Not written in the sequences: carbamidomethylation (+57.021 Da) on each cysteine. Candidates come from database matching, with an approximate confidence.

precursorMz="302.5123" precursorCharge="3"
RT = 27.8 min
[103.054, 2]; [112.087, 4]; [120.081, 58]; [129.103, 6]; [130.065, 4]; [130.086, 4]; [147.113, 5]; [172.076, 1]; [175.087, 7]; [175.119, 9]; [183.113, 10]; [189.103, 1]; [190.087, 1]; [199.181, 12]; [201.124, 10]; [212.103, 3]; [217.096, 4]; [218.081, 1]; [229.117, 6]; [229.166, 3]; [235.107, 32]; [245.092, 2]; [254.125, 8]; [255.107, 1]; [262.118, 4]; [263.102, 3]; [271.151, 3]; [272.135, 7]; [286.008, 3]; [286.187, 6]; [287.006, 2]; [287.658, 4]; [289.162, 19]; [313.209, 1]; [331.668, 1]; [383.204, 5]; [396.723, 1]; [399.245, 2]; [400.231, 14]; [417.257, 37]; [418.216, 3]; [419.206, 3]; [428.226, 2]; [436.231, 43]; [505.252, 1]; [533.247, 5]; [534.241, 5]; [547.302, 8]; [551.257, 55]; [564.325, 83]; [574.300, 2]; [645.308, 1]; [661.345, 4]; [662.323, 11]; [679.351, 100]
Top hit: IVEFKNR
How sure: 0.99
Runners-up: none
PTMs: none
Formula: C41H68N12O11
Precursor mass error: +2.2 ppm
Intensity explained: 39%
Protein match: Sel1 repeat family protein (TPE_0113, S6A7S7)
Protein positions: 57-63
Labelled peaks: 112.087 R-NH3 immonium, 120.081 F immonium, 175.119 y1, 271.151 y2-H2O, 272.135 y2-NH3, 289.162 y2, 396.723 y6++, 399.245 y3-H2O, 400.231 y3-NH3, 417.257 y3, 547.302 y4-NH3, 564.325 y4

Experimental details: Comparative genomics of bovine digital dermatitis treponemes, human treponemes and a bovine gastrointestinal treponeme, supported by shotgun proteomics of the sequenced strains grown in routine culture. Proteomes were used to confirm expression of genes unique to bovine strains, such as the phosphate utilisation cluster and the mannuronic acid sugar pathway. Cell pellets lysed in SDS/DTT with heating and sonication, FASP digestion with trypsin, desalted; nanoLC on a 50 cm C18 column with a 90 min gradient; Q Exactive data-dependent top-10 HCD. Sample details: material: cell pellet. The protease here was trypsin. For these measurements the instrument was Q Exactive.